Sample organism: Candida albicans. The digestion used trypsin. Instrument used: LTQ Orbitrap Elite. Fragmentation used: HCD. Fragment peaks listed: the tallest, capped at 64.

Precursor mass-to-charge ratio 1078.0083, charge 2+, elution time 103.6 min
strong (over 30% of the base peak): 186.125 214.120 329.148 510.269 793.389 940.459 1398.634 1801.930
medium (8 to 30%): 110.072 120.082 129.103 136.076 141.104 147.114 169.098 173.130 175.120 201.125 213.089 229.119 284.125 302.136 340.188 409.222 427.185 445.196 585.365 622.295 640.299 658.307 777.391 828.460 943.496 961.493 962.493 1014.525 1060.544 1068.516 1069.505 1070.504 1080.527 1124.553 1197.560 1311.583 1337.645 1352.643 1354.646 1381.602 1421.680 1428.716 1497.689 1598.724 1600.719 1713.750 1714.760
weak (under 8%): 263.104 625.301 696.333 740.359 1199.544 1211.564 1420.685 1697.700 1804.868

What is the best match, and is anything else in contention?
NVDLDTVSNEQFPADTSFR, 99%

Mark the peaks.
120.08 immonium F, 141.10 int. PA-28, 169.10 int. PA, 173.13 int. TV-28, 175.12 y1, 186.13 a2, 201.13 int. TV, 214.12 b2, 229.12 int. DL, 284.13 int. PAD, 329.15 b3, 409.22 y3, 445.20 int. DLDT, 510.27 y4, 625.30 y5, 640.30 b6-18, 658.31 b6, 696.33 y6, 793.39 y7, 940.46 y8, 1068.52 y9, 1197.56 y10, 1381.60 y12-17, 1398.63 y12, 1497.69 y13

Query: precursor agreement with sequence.
+7.2 ppm, based on a calculated m/z of 1078.0005.

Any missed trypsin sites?
It has none.

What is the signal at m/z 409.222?
It is y3 at m/z 409.222: the last 3 residues (SFR), charge 1+.

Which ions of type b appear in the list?
b2, b3 and b6.